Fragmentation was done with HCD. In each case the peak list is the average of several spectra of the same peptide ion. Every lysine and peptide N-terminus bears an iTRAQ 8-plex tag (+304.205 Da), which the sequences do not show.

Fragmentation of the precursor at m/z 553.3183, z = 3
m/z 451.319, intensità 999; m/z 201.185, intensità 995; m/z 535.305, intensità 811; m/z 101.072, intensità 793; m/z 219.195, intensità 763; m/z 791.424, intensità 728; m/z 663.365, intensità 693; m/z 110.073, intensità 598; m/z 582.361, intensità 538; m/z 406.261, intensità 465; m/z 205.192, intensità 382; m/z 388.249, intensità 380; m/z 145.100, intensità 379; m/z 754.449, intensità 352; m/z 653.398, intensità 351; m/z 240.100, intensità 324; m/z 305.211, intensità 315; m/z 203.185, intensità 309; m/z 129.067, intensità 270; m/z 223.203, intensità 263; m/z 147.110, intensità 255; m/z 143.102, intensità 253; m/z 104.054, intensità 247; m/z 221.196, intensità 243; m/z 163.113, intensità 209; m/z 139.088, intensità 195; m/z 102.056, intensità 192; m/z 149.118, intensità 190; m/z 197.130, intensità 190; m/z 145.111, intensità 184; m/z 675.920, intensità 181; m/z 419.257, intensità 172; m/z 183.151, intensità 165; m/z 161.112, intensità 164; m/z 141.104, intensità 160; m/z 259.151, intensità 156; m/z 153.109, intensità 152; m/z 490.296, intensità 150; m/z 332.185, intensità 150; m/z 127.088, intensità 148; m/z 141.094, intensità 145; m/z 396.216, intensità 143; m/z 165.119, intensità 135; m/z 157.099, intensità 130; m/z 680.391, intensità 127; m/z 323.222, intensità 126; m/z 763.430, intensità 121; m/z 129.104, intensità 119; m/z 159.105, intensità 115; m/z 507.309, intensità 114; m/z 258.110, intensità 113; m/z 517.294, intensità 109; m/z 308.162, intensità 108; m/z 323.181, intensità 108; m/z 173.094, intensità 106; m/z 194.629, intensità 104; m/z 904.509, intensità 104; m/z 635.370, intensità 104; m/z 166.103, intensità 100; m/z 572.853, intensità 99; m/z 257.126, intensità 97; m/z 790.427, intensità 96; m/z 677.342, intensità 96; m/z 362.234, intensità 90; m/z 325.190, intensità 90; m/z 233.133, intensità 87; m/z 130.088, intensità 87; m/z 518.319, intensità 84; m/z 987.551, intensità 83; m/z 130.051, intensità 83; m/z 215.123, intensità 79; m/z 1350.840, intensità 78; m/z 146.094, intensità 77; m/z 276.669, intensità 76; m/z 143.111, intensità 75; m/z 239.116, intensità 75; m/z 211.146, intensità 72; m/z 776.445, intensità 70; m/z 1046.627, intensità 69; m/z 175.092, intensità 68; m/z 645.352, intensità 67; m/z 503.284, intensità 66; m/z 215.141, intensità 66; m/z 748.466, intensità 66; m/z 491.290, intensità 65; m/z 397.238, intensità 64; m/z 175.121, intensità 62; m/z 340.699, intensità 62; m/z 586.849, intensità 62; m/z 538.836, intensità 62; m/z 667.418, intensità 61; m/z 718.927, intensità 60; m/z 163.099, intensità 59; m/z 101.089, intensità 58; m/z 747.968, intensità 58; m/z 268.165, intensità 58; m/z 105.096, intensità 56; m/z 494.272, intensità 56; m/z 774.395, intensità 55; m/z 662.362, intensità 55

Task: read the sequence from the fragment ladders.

Neutral mass 1656.933 Da (precursor m/z 553.3183, 3+).

y series, C-terminal residue first, counted from water plus a proton (19.018):
y1 451.319: +432.301 = K(+304.21)
y2 582.361: +131.042 = M
y3 653.398: +71.037 = A
y4 754.449: +101.051 = T
What is left from the last y ion to MH+: 903.49 = an open gap

Reading the b ions from the N-terminus, with a proton (1.007) as the start:
b1 406.261: +405.254 = T with the terminal +304.21
b2 535.305: +129.044 = E
b3 663.365: +128.060 = Q
b4 791.424: +128.059 = Q
b5 904.509: +113.085 = L/I

The peptide comes out as TEQQLTAMK, calculated mass 1656.933 Da. Caveat: nothing in these steps tells L from I.

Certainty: confident
Assigned peaks:
ion	m/z
y1	451.319
y2	582.361
y3	653.398
y4	754.449
b1	406.261
b2	535.305
b3	663.365
b4	791.424
b5	904.509
b2-H2O	517.294
b3-H2O	645.352
b4-NH3	774.395
b6-H2O	987.551
a2	507.309
a3	635.370
a4	763.430
Q immonium	101.072
E immonium	102.056
M immonium	104.054
intact tag	305.211